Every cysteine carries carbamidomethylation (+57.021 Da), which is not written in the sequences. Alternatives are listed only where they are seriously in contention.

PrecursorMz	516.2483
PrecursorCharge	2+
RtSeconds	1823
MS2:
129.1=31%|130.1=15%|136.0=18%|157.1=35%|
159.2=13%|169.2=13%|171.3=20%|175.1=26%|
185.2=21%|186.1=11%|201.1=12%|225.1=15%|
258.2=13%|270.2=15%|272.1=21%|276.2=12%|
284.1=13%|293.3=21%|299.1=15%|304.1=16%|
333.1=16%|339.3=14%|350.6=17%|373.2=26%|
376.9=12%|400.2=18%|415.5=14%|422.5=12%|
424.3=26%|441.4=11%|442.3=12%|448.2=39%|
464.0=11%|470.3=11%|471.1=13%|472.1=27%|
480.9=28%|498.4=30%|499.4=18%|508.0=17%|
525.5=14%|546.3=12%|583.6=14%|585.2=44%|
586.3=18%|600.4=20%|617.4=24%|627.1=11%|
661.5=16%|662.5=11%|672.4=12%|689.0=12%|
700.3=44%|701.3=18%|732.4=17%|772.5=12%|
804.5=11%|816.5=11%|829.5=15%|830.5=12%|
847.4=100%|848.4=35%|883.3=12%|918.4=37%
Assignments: 175.1 -> y1; 304.1 -> y2; 448.2 -> y4; 585.2 -> y5; 293.3 -> y5++; 700.3 -> y6; 350.6 -> y6++; 847.4 -> y7; 424.3 -> y7++; 480.9 -> y8++; 185.2 -> b2; 157.1 -> a2 or y1-H2O; 586.3 -> y5 isotope; 701.3 -> y6 isotope; 848.4 -> y7 isotope
Top hit: ALFDHSGER (confidence 99%)
PTMs: none; Calculated monoisotopic mass: 1030.4832 Da; Precursor mass error: -1.1 ppm; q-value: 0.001; Order taken from the database: S6-G7

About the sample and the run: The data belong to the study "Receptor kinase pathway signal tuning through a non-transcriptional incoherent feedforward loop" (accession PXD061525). The sample was sourced from Arabidopsis thaliana. Experimental condition: treatment: CLE45 peptide; material: roots; dose: 20 nM; time: 3 h treatment; extract: anti-GFP immunoprecipitate, gel lane 15-250 kDa. Digested with trypsin. Spectra from Orbitrap Fusion. Expect fragment mass errors of up to 0.5 m/z.